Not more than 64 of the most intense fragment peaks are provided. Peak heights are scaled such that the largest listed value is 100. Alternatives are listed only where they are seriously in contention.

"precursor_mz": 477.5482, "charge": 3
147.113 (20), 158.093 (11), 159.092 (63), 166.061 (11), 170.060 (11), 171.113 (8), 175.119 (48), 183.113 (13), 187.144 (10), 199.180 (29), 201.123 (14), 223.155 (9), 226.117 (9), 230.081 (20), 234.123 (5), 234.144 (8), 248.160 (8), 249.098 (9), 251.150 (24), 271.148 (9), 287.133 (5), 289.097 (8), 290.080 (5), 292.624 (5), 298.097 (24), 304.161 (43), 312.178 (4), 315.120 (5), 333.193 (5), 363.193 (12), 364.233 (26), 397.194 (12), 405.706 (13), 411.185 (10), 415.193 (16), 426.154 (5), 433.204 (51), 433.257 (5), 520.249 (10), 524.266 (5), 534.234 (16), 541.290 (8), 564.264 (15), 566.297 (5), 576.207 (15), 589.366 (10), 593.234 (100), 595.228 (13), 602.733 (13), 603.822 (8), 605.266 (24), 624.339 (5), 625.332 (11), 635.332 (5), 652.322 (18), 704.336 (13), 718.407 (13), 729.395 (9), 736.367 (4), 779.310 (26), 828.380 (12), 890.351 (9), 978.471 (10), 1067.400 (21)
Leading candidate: LIHC[+57.0215]QWC[+57.0215]EER, 0.99
Elemental formula: C60H91N19O18S2; Calculated mass: 1429.6231 Da; Precursor mass error: -0.2 ppm; Backbone bonds with an ion: 8 of 9; Source protein: tRNA (guanine(27)-N(2))-dimethyltransferase (TRMT1L, Q7Z2T5); Species: Homo sapiens; Neutral mass: 1429.623 Da; Residues the ladder does not order: none
Marked peaks:
y1 175.119
y2 304.161
y3 433.204
y4 593.234
y5 779.310
y7 1067.400
y8 2+ 602.733
b3 364.233
b4 524.266
b5 652.322
y1-NH3 158.093
y2-NH3 287.133
y3-H2O 415.193
y4-NH3 576.207
y6-NH3 890.351
a2 199.180
internal-IH-CO 223.155
internal-IH 251.150
internal-C[+57.0215]Q 289.097
internal-C[+57.0215]E 290.080
internal-HC[+57.0215] 298.097
internal-HC[+57.0215]Q 426.154
imm W 159.092

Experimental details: The specimen is from Homo sapiens. The sample: material: cells; genotype: wild type EGFR; extract: EGFR immunoprecipitate; method: AP-MS, Q Exactive. Fragmentation | HCD.